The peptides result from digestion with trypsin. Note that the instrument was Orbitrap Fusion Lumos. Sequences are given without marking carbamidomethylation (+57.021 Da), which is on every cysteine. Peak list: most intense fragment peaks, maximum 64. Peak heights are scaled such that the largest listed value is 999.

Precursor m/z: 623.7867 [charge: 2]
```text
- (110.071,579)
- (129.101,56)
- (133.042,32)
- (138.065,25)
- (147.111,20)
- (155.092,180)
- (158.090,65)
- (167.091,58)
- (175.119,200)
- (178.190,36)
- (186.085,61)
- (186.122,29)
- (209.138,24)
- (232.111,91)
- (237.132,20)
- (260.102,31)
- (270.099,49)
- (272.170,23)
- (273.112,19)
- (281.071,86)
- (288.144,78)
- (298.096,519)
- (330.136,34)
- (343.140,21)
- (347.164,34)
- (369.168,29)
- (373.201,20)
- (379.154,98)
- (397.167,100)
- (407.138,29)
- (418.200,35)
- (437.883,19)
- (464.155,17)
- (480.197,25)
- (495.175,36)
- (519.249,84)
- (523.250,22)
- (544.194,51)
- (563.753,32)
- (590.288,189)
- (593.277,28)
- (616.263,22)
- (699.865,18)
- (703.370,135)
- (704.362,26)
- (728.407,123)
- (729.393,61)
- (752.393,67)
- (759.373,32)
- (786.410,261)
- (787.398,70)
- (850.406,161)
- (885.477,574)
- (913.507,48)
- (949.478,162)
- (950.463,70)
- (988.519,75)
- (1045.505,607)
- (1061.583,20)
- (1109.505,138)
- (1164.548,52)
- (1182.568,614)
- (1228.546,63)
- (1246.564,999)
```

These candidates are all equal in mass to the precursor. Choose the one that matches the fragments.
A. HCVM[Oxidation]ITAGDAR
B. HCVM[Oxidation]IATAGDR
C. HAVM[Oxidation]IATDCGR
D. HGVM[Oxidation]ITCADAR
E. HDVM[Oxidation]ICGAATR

HCVM[Oxidation]IATAGDR, listed as B.

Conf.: near certain
Ions assigned: 110.071 imm(H), 133.042 imm(C(cam)), 158.090 y1-NH3, 175.119 y1, 270.099 a2, 298.096 b2, 330.136 y3-NH3, 347.164 y3, 369.168 a3, 379.154 b3-H2O, 397.167 b3, 407.138 CVM[Oxidation] internal, 418.200 y4, 519.249 y5, 544.194 b4, 590.288 y6, 703.370 y7, 786.410 y8-CH4SO, 850.406 y8, 885.477 y9-CH4SO, 949.478 y9, 1045.505 y10-CH4SO, 1109.505 y10, 1246.564 precursor